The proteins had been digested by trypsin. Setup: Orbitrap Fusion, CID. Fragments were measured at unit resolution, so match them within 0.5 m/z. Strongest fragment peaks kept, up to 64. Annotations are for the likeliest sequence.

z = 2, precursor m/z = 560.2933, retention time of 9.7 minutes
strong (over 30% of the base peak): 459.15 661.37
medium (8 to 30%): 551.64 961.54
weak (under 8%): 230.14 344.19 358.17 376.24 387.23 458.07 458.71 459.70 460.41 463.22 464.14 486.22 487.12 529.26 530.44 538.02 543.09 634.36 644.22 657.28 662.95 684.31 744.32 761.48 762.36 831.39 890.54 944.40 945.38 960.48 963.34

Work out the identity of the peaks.
m/z 661.37: y5
m/z 459.15: b2
m/z 945.38: b6
m/z 684.31: b4
m/z 644.22: y5-NH3

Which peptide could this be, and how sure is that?
[+229.1629]-NDPQFNR (very likely)

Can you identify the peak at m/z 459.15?
The ion observed at m/z 459.15 is b2. It represents the first 2 residues (ND), charge 1+.

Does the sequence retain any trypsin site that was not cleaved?
There are none.

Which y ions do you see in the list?
y5.

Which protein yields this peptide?
Curved DNA-binding protein (cbpA, P36659), residues 73 to 79.